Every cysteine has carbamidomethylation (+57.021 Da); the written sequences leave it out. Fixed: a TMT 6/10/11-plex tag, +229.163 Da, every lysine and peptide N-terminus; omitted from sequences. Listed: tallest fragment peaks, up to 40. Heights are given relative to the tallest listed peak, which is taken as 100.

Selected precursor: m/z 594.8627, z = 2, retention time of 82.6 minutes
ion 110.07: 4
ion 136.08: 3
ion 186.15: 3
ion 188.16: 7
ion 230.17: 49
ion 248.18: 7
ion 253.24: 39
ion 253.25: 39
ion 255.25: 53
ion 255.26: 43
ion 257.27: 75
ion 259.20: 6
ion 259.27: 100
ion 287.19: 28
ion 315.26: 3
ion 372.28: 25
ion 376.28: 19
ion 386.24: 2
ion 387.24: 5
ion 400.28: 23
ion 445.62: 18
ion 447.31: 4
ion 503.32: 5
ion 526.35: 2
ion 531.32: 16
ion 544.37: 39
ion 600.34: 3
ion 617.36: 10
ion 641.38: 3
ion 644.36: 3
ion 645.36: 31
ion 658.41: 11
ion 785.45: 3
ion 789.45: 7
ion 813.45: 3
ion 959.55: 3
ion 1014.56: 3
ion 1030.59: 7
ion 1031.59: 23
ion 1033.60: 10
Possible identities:
#1 GIMNPAK (0.99)
PTMs: only the fixed ones | Molecular formula: C47[13C]8H95N11[15N]2O13S | Theoretical neutral mass: 1187.7102 Da | Error: +0.5 ppm | Share of listed intensity explained: 39% | From protein: Probable D-lactate dehydrogenase, mitochondrial (MGAL_10B078914, A0A8B6G707) | Position in protein: 423-429 | Precursor neutral mass: 1187.711 Da | Stretches of unproven order: none
Annotation: 230.17 (intact tag), 544.37 (y3), 645.36 (b4), 287.19 (b1), 372.28 (a2), 400.28 (b2), 376.28 (y1), 531.32 (b3), 658.41 (y4), 617.36 (a4), 789.45 (y5), 259.20 (a1), 503.32 (a3), 447.31 (y2), 813.45 (b6), 641.38 (y4-NH3), 785.45 (a6), 526.35 (y3-H2O)

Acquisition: The sample was taken from Mytilus galloprovincialis. Recorded for this sample: material: oocytes; multiplexed conditions: seawater control, DMSO 1.5 M, ethylene glycol 1.5 M, each cryoprotectant with flash freezing or monitored slow freezing; fraction: 7. Digestion of the proteins employed trypsin. MS/MS acquired on LTQ Orbitrap Elite.